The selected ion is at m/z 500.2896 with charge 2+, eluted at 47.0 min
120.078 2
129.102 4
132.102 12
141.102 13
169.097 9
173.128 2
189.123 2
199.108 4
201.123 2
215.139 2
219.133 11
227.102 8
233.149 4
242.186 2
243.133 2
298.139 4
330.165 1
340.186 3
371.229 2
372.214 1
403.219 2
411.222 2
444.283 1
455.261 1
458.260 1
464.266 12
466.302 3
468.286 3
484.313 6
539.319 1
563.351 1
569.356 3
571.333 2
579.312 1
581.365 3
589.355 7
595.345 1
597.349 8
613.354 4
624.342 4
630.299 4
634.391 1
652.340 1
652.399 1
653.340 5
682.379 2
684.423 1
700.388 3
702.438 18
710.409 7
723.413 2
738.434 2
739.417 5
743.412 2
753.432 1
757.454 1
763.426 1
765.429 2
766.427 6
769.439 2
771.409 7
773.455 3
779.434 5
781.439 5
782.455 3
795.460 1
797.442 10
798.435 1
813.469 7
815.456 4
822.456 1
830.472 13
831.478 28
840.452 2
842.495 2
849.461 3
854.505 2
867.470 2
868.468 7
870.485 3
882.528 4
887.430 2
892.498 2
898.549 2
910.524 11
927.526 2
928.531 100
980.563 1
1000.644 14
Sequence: APELKIESL
Posterior probability: 99%
Alternative assignments: none
Modifications: none | Theoretical neutral mass: 998.5648 Da | Bonds covered: 8 of 8 | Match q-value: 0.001 | Observed mass: 998.565 Da | Residues the ladder does not order: none
Fragment assignments:
m/z 132.102: y1
m/z 141.102: a2
m/z 169.097: b2
m/z 199.108: PE-CO internal
m/z 201.123: y2-H2O
m/z 215.139: EL-CO internal
m/z 219.133: y2
m/z 227.102: PE internal
m/z 242.186: LK internal
m/z 243.133: EL internal
m/z 298.139: b3
m/z 330.165: y3-H2O
m/z 340.186: PEL internal
m/z 371.229: ELK internal
m/z 411.222: b4
m/z 458.260: KIES internal
m/z 484.313: ELKI internal
m/z 539.319: b5
m/z 581.365: PELKI internal
m/z 589.355: y5
m/z 634.391: b6-H2O
m/z 652.399: b6
m/z 684.423: y6-H2O
m/z 702.438: y6
m/z 710.409: PELKIE internal
m/z 763.426: b7-H2O
m/z 781.439: b7
m/z 813.469: y7-H2O
m/z 831.478: y7
m/z 868.468: b8
m/z 910.524: y8-H2O
m/z 928.531: y8

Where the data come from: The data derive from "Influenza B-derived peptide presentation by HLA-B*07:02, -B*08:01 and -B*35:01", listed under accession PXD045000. Taxon: Homo sapiens. Sample conditions: strain: C1R.B*07:02; material: B-lymphoblastoid cells; genotype: transfected with HLA-B*07:02; treatment: uninfected; extract: HLA class I peptides immunopurified with W6/32 antibody; fraction: pool 1. Take into account that no protease digestion was applied to these peptides. MS used: Q Exactive.